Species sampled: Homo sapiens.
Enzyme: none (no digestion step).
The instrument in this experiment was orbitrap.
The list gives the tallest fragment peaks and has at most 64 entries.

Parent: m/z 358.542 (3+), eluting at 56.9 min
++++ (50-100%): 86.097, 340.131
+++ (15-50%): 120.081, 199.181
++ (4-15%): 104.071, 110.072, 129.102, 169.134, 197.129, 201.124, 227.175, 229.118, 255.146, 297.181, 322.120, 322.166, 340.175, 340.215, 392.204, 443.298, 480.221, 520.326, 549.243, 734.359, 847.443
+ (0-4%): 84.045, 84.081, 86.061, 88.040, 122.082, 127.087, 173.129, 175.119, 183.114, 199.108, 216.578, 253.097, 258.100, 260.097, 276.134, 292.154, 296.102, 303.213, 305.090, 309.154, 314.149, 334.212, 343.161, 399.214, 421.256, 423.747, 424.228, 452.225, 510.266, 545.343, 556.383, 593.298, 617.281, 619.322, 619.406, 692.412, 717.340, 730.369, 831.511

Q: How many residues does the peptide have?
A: Number of residues: 9.

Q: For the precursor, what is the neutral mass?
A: 1072.604 Da, found by subtracting 1.00728 from the m/z and multiplying the difference by 3.

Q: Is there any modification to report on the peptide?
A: No modifications to list.

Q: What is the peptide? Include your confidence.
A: IILDNLHHV [95%]

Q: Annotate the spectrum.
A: 86.10: immonium L/I | 88.04: immonium D | 110.07: immonium H | 199.18: a2 | 227.18: b2 | 255.15: y2 | 343.16: internal LDN | 392.20: y3 | 424.23: y7²⁺ | 480.22: internal DNLH | 734.36: y6 | 847.44: y7